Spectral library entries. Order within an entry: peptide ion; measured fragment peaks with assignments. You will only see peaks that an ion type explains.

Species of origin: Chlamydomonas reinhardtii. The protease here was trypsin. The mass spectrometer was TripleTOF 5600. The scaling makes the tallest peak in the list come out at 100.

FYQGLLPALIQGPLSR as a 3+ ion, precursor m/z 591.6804
120.083 13 imm F
283.149 19 a(2)
472.286 17 y(4)
496.217 8 b(4)
512.281 10 y(5)-NH3
529.317 100 y(5)
609.312 17 b(5)
640.338 11 y(6)-NH3
657.357 28 y(6)
722.388 25 b(6)
770.459 25 y(7)
883.539 18 y(8)
890.479 25 b(8)
954.588 18 y(9)
1003.544 12 b(9)
1051.627 17 y(10)
Confidence in the match: 0.99